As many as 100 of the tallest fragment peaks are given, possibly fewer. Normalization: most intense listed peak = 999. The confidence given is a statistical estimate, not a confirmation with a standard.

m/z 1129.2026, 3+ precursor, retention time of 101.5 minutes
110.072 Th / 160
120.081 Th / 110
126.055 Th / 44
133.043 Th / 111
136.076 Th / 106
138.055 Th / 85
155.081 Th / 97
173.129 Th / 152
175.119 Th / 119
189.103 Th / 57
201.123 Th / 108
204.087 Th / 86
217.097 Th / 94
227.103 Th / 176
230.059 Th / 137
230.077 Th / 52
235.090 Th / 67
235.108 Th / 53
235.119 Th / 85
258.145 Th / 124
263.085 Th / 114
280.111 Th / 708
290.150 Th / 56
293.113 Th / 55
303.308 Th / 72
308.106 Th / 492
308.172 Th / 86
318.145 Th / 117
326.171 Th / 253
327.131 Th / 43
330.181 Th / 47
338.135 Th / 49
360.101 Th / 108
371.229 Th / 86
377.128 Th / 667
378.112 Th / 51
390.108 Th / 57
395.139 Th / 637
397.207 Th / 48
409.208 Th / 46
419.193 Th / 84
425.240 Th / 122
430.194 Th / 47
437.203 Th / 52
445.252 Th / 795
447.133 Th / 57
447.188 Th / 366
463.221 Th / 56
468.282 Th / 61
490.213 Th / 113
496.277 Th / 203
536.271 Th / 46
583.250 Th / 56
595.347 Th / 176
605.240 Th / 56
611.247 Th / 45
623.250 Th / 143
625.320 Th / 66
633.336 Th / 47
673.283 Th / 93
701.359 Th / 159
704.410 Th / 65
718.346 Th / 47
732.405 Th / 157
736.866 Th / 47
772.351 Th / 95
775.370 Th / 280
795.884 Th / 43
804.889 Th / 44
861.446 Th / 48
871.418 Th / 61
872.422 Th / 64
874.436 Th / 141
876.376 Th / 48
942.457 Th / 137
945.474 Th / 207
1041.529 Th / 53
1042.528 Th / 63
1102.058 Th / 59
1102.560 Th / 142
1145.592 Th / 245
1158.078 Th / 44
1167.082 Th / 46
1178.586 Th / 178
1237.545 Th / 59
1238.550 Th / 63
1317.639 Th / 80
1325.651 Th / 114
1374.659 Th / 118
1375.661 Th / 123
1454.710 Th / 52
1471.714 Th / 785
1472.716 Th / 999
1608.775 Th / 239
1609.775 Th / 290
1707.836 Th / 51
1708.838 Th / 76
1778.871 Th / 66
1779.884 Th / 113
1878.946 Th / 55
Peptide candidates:
  C[Carbamidomethyl]FSIDNPGYEPEVVAVHPGGDTVAVGGTDGNVR (99%)
Explained intensity: 76% | Bonds covered: 17 of 32 | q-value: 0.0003 | Protein match: WD repeat-containing protein 1 (Wdr1, O88342) | Precursor neutral mass: 3384.586 Da
Assignments:
| m/z | ion |
|---|---|
| 175.12 | y1 +R |
| 445.25 | y4 +GNV |
| 718.35 | y7 +GTD |
| 775.37 | y8 +G |
| 874.44 | y9 +V |
| 945.47 | y10 +A |
| 1145.59 | y12 +TV |
| 1317.64 | y14 +GD |
| 1374.66 | y15 +G |
| 1471.71 | y16 +P |
| 1608.78 | y17 +H |
| 804.89 | y17^2+ |
| 1707.84 | y18 +V |
| 1778.87 | y19 +A |
| 1102.06 | y23^2+ |
| 308.11 | b2 +C[Carbamidomethyl]F |
| 395.14 | b3 +S |
| 623.25 | b5 +ID |
| 795.88 | y17-H2O^2+ |
| 377.13 | b3-H2O |
| 490.21 | b4-H2O |
| 605.24 | b5-H2O |
| 133.04 | a1 |
| 280.11 | a2 |
| 155.08 | internal PG |
| 173.13 | internal SI-CO |
| 201.12 | internal SI |
| 217.10 | internal FS-H2O |
| 227.10 | internal EP |
| 230.08 | internal DN |
| 235.11 | internal FS |
| 235.12 | internal HP |
| 293.11 | internal YE |
| 308.17 | internal AVH |
| 318.15 | internal PGY |
| 326.17 | internal PEV |
| 327.13 | internal DNP |
| 371.23 | internal TVAV |
| 425.24 | internal PEVV |
| 430.19 | internal SIDN |
| 447.19 | internal PGYE |
| 463.22 | internal FSID |
| 496.28 | internal PEVVA |
| 595.35 | internal PEVVAV |
| 673.28 | internal PGYEPE |
| 110.07 | immonium H |
| 120.08 | immonium F |
| 136.08 | immonium Y |
| 1102.56 | y23^2+ isotope |
| 1375.66 | y15 isotope |
| 1472.72 | y16 isotope |
| 1609.78 | y17 isotope |
| 1708.84 | y18 isotope |
| 1779.88 | y19 isotope |

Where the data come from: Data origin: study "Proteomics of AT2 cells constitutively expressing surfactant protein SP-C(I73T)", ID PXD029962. Sample origin: Mus musculus. Sample conditions: strain: C57BL/6J; material: isolated lung alveolar type 2 cells; genotype: Sftpc I73T knock-in (I73T/CreERT). The protease used was trypsin. Instrument: Q Exactive HF, HCD.